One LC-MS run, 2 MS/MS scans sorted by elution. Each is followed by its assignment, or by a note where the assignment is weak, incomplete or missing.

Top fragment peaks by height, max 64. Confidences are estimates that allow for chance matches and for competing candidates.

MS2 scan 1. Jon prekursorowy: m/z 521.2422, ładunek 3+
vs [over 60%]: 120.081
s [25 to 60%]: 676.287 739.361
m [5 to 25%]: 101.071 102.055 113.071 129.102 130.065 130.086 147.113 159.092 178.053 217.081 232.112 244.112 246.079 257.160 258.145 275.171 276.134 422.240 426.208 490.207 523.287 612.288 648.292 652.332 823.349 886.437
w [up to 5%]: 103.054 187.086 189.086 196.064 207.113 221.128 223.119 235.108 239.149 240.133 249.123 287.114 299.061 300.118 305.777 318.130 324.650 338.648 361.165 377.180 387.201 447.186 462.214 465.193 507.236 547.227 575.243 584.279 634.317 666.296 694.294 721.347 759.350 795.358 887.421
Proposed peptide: [Carbamidomethyl]-M[Oxidation]REWFSETFQK
Confidence: 70%
Precursor neutral mass: 1560.705 Da
Marked peaks:
| m/z | ion |
|---|---|
| 101.071 | imm Q |
| 102.055 | imm E |
| 120.081 | imm F |
| 129.102 | y1-H2O |
| 130.086 | y1-NH3 |
| 147.113 | y1 |
| 159.092 | imm W |
| 189.086 | SE-CO internal |
| 207.113 | FS-CO internal |
| 217.081 | SE internal |
| 221.128 | TF-CO internal |
| 235.108 | FS internal |
| 249.123 | TF internal |
| 257.160 | y2-H2O |
| 258.145 | y2-NH3 |
| 275.171 | y2 |
| 276.134 | FQ internal |
| 300.118 | SET-H2O internal |
| 318.130 | SET internal |
| 338.648 | b4^2 |
| 361.165 | b2 |
| 377.180 | TFQ internal |
| 422.240 | y3 |
| 426.208 | b3-CH4SO |
| 447.186 | b6-NH3^2 |
| 462.214 | a3 |
| 490.207 | b3 |
| 523.287 | y4 |
| 612.288 | b4-CH4SO |
| 634.317 | y5-H2O |
| 648.292 | a4 |
| 652.332 | y5 |
| 676.287 | b4 |
| 721.347 | y6-H2O |
| 739.361 | y6 |
| 795.358 | a5 |
| 823.349 | b5 |
| 886.437 | y7 |

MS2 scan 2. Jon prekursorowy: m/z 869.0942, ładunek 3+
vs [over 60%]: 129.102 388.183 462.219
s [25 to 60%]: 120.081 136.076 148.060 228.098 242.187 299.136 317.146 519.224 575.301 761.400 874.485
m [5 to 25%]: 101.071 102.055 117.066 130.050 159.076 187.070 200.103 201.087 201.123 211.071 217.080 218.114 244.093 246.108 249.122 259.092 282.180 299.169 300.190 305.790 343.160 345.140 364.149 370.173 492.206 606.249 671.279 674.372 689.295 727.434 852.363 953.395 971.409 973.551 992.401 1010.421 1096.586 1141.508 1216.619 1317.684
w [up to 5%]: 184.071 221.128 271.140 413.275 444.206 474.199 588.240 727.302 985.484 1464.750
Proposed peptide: [Carbamidomethyl]-STAAMSTYTGIFTDQVLSVLKGEE
Confidence: 75%
Precursor neutral mass: 2604.261 Da
Marked peaks:
| m/z | ion |
|---|---|
| 101.071 | imm Q |
| 102.055 | imm E |
| 117.066 | a1 |
| 120.081 | imm F |
| 130.050 | y1-H2O |
| 136.076 | imm Y |
| 148.060 | y1 |
| 159.076 | TG internal |
| 187.070 | GE internal |
| 201.123 | LS internal |
| 217.080 | TD internal |
| 218.114 | a2 |
| 221.128 | FT-CO internal |
| 228.098 | b2-H2O |
| 242.187 | LK internal |
| 244.093 | DQ internal |
| 246.108 | b2 |
| 249.122 | FT internal |
| 259.092 | y2-H2O |
| 282.180 | VLS-H2O internal |
| 299.136 | b3-H2O |
| 300.190 | VLS internal |
| 317.146 | b3 |
| 343.160 | DQV internal |
| 345.140 | TDQ internal |
| 364.149 | FTD internal |
| 370.173 | b4-H2O |
| 388.183 | b4 |
| 413.275 | LSVL internal |
| 444.206 | y4-H2O |
| 462.219 | y4 |
| 492.206 | FTDQ internal |
| 519.224 | b5 |
| 575.301 | y5 |
| 588.240 | b6-H2O |
| 606.249 | b6 |
| 674.372 | y6 |
| 689.295 | b7-H2O |
| 761.400 | y7 |
| 852.363 | b8-H2O |
| 874.485 | y8 |
| 953.395 | b9-H2O |
| 971.409 | b9 |
| 973.551 | y9 |
| 1010.421 | b10-H2O |
| 1141.508 | b11 |
| 1216.619 | y11 |
| 1317.684 | y12 |
| 1464.750 | y13 |

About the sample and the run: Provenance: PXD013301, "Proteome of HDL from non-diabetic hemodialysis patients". In terms of species, the sample is from Homo sapiens. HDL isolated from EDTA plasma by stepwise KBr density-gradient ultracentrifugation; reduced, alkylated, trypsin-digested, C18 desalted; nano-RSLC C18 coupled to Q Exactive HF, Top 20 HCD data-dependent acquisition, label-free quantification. The sample: material: HDL from plasma; clinical group: hemodialysis, non-diabetic. enzyme=trypsin.